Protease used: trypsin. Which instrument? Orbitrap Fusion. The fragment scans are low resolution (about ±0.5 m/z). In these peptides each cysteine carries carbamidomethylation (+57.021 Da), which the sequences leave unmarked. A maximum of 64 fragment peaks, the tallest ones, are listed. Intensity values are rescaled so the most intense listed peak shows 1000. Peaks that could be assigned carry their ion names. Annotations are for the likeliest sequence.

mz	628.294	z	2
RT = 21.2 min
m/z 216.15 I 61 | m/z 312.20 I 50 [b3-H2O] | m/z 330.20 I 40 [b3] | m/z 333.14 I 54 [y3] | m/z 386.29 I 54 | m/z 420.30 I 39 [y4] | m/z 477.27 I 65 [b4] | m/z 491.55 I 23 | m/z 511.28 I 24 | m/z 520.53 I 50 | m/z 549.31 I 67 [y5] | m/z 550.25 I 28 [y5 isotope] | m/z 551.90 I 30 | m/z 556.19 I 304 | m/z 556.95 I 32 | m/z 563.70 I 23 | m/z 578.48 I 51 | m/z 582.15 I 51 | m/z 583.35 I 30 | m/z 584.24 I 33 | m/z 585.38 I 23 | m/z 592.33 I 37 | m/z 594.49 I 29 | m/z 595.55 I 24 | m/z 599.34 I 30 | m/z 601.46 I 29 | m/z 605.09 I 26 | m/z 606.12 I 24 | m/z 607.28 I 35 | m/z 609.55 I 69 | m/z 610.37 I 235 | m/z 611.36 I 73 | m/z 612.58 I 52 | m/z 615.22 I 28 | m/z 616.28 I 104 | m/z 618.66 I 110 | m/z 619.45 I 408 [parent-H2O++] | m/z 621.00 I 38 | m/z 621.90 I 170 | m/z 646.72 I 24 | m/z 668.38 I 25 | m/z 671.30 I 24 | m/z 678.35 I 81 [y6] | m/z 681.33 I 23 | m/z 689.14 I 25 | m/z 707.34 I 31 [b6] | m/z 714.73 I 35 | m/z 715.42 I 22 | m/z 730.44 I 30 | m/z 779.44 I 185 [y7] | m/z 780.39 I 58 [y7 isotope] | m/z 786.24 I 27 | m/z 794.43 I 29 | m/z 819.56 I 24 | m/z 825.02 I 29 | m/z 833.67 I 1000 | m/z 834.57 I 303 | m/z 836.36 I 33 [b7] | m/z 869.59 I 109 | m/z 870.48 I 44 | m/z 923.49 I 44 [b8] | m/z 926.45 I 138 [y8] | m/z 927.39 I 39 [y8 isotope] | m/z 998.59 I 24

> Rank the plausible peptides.
1. DTLFTEESGTR	99%

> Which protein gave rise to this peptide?
Collagen alpha-1(XIV) chain (COL14A1, A0A9L0RD15), residues 1121 to 1131.